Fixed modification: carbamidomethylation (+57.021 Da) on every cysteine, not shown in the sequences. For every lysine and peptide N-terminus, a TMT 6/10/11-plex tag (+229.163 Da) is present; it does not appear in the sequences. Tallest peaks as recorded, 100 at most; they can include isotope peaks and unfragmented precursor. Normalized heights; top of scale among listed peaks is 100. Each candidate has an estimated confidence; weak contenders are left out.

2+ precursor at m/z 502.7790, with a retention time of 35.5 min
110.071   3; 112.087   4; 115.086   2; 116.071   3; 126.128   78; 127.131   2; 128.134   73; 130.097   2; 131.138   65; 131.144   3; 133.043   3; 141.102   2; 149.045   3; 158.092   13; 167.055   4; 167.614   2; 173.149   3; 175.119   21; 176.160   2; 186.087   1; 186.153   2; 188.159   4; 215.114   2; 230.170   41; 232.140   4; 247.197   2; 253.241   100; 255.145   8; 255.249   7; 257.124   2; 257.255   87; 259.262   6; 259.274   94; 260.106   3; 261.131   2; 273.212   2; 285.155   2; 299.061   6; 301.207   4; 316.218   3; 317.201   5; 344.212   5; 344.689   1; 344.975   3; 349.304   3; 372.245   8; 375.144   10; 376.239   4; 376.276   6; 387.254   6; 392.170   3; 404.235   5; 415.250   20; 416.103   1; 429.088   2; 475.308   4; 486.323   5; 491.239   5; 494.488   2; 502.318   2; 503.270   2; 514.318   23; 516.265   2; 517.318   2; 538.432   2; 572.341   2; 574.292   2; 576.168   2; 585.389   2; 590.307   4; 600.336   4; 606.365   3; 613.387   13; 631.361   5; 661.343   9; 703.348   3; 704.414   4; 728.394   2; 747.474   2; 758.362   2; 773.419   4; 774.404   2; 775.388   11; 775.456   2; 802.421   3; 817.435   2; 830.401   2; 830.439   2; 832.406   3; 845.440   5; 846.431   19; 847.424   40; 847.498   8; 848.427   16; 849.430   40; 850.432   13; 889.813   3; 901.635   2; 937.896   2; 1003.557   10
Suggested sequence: NAVVCGR
Chance of being right: 0.99
Theoretical neutral mass: 1003.5436 Da; Precursor error: -0.1 ppm; Intensity explained: 40%; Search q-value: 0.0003; Neutral mass: 1003.543 Da
Peak identities: 112.087 imm(R-NH3), 126.128 reporter ion, 127.131 reporter ion, 128.134 reporter ion, 131.138 reporter ion, 131.144 reporter ion, 133.043 imm(C(cam)), 158.092 y1-NH3, 175.119 y1, 215.114 y2-NH3, 230.170 cleaved tag, 232.140 y2, 316.218 a1, 344.212 b1, 375.144 y3-NH3, 387.254 a2, 392.170 y3, 415.250 b2, 486.323 a3, 491.239 y4, 514.318 b3, 585.389 a4, 590.307 y5, 613.387 b4, 661.343 y6, 773.419 b5, 830.439 b6

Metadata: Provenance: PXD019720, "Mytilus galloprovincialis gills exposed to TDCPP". The analysed material came from Mytilus galloprovincialis. The digestion used trypsin. MS used: LTQ Orbitrap Elite.